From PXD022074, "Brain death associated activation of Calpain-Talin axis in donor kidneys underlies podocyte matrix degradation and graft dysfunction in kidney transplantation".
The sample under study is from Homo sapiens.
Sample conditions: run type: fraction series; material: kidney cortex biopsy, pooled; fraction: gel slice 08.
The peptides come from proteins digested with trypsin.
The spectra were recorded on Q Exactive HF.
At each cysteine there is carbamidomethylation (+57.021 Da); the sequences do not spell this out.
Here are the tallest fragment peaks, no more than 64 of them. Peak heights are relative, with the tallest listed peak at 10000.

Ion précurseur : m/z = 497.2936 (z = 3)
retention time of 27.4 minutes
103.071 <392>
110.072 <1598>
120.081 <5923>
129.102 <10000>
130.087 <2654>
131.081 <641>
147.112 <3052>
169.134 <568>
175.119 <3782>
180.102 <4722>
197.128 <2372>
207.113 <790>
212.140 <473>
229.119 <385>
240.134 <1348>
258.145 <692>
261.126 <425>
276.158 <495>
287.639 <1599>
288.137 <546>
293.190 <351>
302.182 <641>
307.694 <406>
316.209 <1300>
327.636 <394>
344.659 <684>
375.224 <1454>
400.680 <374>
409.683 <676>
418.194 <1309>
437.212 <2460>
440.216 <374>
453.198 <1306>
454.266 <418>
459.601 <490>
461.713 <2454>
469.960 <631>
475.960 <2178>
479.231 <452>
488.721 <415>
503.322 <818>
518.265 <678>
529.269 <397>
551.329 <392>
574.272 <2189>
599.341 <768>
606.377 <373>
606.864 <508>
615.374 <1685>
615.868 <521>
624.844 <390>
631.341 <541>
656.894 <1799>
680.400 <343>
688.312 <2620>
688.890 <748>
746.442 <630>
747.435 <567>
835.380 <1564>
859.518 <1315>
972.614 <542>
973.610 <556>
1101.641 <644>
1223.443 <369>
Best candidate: LFTQKLQELKNK (prob. 0.70); alternatively something unlisted (prob. 0.30)
Neutral mass: 1488.859 Da
Matched peaks: 129.102: y1-H2O, 120.081: immonium F, 147.112: y1, 130.087: y1-NH3, 615.374: b10++, 859.518: b7, 688.890: y11++, 1101.641: b9, 131.081: y2++, 606.864: b10-NH3++, 551.329: b9++, 606.377: b10-H2O++, 680.400: y11-NH3++